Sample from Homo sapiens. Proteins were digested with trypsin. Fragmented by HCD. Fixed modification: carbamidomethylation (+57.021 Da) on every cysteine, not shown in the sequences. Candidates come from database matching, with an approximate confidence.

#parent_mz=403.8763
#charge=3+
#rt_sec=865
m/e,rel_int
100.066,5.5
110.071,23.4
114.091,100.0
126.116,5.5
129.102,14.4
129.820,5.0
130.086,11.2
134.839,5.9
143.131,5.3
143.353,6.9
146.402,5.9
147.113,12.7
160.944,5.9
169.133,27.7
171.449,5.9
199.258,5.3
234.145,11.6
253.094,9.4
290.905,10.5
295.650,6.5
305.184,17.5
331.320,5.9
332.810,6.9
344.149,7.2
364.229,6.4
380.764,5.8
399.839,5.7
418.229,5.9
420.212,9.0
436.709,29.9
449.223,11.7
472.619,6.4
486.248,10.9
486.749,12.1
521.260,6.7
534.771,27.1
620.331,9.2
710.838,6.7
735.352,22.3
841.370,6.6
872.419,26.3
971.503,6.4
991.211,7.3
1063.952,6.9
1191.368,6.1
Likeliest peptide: (ac)-VPVHDVTDASK (very strong)
Molecular formula: C52H84N14O19 | Calculated monoisotopic mass: 1208.6037 Da | Precursor error: +2.8 ppm | Share of listed intensity explained: 65% | Bonds covered: 10 of 10 | Protein match: Filamin-A (FLNA, P21333) | Taxon: Homo sapiens | Neutral mass: 1208.607 Da
Identified fragments: 147.113 [y1] | 234.145 [y2] | 305.184 [y3] | 420.212 [y4] | 521.260 [y5] | 620.331 [y6] | 735.352 [y7] | 872.419 [y8] | 436.709 [y8(2+)] | 486.248 [y9(2+)] | 534.771 [y10(2+)] | 295.650 [b5(2+)] | 129.102 [y1-18] | 130.086 [y1-17] | 114.091 [a1] | 253.094 [int HD] | 110.071 [immonium H] | 486.749 [y9(2+) iso1]